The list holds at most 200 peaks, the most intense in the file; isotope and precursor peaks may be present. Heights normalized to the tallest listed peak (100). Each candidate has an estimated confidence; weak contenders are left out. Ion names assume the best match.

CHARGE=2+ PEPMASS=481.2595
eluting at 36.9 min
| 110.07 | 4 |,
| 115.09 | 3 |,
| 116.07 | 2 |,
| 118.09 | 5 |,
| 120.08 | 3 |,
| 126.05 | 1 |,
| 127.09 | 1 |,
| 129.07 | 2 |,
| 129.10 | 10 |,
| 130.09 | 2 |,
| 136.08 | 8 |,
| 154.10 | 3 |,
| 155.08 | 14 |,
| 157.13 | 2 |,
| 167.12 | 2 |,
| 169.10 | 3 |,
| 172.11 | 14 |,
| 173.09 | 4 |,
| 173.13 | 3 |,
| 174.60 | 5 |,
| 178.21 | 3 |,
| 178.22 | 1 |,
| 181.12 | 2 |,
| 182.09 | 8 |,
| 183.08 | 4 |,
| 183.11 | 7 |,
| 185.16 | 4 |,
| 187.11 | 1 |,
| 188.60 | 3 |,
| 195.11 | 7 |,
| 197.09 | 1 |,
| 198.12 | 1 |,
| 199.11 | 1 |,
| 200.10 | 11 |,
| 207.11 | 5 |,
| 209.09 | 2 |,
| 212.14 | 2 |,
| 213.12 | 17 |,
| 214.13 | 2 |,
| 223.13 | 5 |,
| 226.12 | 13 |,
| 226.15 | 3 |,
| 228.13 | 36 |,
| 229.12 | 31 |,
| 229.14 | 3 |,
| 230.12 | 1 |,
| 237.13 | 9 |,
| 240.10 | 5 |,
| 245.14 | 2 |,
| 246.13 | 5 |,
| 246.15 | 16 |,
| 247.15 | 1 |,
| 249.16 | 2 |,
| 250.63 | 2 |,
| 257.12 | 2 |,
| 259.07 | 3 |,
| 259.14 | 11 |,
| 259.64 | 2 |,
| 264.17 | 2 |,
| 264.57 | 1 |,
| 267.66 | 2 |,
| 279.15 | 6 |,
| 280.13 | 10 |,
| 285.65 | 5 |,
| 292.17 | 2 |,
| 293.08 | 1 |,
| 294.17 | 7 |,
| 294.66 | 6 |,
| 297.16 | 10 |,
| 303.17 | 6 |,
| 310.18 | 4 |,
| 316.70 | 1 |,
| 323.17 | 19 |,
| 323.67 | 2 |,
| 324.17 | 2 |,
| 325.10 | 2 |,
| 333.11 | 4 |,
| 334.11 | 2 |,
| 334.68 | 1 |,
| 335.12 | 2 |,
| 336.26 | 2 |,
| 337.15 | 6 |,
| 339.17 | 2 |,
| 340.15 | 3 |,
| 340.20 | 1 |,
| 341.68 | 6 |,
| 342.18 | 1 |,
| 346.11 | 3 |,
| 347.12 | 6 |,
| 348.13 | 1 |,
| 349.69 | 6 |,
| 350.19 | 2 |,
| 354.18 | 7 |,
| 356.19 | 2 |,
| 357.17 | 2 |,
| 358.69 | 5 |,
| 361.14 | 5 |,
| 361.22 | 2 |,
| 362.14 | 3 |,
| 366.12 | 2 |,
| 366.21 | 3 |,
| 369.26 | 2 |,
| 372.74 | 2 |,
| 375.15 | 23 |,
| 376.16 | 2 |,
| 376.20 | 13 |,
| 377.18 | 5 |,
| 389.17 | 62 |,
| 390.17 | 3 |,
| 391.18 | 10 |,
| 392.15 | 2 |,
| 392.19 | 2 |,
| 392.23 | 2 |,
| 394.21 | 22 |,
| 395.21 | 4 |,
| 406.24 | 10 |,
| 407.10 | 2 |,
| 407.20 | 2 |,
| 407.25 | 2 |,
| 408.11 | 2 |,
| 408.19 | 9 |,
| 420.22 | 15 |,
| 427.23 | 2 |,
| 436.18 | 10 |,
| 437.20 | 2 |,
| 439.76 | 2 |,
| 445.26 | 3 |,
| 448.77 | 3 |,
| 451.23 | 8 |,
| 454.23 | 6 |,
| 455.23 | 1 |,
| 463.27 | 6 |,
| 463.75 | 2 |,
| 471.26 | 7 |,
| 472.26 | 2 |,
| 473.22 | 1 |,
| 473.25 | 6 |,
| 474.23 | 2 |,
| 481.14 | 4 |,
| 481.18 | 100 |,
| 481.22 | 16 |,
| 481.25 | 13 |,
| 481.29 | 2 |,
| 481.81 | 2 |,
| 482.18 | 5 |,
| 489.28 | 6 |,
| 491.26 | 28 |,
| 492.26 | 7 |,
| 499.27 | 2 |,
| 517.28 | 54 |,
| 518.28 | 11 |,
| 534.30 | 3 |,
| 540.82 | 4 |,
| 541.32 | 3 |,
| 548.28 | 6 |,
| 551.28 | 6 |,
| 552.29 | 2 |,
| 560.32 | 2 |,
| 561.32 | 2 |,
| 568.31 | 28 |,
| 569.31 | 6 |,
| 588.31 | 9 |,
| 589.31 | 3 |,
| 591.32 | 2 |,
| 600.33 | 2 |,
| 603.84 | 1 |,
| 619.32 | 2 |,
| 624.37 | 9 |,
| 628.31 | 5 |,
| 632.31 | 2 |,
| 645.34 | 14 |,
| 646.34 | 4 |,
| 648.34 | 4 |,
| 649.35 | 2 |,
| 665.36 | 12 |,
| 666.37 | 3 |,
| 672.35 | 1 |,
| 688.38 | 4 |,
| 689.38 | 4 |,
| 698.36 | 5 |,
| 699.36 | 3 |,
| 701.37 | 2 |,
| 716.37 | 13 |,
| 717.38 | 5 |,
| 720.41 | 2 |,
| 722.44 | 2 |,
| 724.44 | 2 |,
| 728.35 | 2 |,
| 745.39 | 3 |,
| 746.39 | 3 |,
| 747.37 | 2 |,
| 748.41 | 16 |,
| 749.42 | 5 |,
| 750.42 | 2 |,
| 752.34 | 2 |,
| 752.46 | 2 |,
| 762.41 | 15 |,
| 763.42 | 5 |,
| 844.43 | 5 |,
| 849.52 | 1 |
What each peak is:
118.09,y1
246.15,y2
471.26,y4
568.31,y5
665.36,y6
762.41,y7
200.10,b2
297.16,b3
394.21,b4
491.26,b5
588.31,b6
716.37,b7
844.43,b8
228.13,y2-H2O
229.12,y2-NH3
356.19,y3-H2O
357.17,y3-NH3
454.23,y4-NH3
551.28,y5-NH3
648.34,y6-NH3
745.39,y7-NH3
182.09,b2-H2O
183.08,b2-NH3
279.15,b3-H2O
280.13,b3-NH3
376.20,b4-H2O
377.18,b4-NH3
473.25,b5-H2O
474.23,b5-NH3
698.36,b7-H2O
172.11,a2
366.21,a4
463.27,a5
560.32,a6
688.38,a7
292.17,internal-PPP
323.17,internal-PPQ
354.18,internal-PQQ
420.22,internal-PPPQ
451.23,internal-PPQQ
517.28,internal-PPPPQ
548.28,internal-PPPQQ
645.34,internal-PPPPQQ
229.14,y2-H2O+i
230.12,y2-NH3+i
247.15,y2+i
324.17,internal-PPQ+i
395.21,b4+i
455.23,y4-NH3+i
472.26,y4+i
492.26,b5+i
518.28,internal-PPPPQ+i
552.29,y5-NH3+i
569.31,y5+i
589.31,b6+i
646.34,internal-PPPPQQ+i
649.35,y6-NH3+i
666.37,y6+i
689.38,a7+i
717.38,b7+i
763.42,y7+i
Best candidate: QAPPPPQQV [99%]
Modifications: none; Formula: C43H68N12O13; Mass error: +1.6 ppm; Explained intensity: 44%; Bonds covered: 7 of 8; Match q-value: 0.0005; Source protein: Forkhead box protein J3 (FOXJ3, Q9UPW0); Organism: Homo sapiens; Residues whose order the peaks leave open: Q1-A2

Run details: Origin (species): Homo sapiens. Recorded for this sample: extract: HLA-I bound peptides (immunoprecipitation). Enzyme field: none; sample not digested. Tandem mass spectra were obtained on Orbitrap Fusion Lumos by means of HCD fragmentation.